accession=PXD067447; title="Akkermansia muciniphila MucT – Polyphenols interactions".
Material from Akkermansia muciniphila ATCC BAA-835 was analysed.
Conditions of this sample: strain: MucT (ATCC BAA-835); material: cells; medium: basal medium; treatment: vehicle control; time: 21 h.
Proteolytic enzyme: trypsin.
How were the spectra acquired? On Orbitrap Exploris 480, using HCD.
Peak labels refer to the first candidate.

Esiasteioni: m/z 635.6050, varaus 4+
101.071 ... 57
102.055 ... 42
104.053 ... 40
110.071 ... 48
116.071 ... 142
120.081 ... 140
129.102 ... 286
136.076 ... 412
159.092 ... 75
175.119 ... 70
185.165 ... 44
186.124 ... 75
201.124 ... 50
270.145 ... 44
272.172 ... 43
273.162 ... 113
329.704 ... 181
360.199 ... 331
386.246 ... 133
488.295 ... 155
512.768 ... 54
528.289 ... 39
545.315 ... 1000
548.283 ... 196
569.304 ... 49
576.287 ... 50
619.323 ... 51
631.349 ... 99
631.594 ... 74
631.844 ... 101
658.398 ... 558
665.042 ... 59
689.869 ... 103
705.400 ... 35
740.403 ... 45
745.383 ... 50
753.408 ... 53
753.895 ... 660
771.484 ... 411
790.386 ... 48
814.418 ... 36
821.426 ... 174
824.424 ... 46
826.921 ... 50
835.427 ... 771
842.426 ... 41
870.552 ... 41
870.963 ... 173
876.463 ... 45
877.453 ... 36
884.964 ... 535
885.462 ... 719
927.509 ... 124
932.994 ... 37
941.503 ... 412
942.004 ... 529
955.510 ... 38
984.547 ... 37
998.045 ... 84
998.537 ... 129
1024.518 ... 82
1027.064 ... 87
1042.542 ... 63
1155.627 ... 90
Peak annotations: y1 +R at 175.119, y4 +GGA at 360.199, y5 +K at 488.295, y6 +G at 545.315, y6^2+ at 273.162, y7 +L at 658.398, y7^2+ at 329.704, y8 +L at 771.484, y8^2+ at 386.246, y9 +V at 870.552, b4 at 548.283, b5 +A at 619.323, b7 +NG at 790.386, b12^2+ at 689.869, b13^2+ +Q at 753.895, b14^2+ +Y at 835.427, b15^2+ +V at 884.964, b16^2+ +L at 941.503, b17^2+ +L at 998.045, y6-NH3 at 528.289, b13-NH3^2+ at 745.383, b14-NH3^2+ at 826.921, b16-NH3^2+ at 932.994, precursor-NH3^4+ at 631.349, GK internal at 186.124, Q immonium at 101.071, F immonium at 120.081, Y immonium at 136.076, precursor-NH3^4+ isotope at 631.594, precursor-NH3^4+ 2nd isotope at 631.844, b15^2+ isotope at 885.462, b16^2+ isotope at 942.004
Leading candidate: RLYDANGFTRIAQYVLLGKGGAR
Reliability: confident, 99%
Explained intensity: 78%
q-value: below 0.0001
From protein: Alpha-glucan phosphorylase (Amuc_0235, B2UMC9)
Observed mass: 2538.391 Da
Order not fixed by the main ion series: R1-D4, N6-G7, F8-A12, G20-A22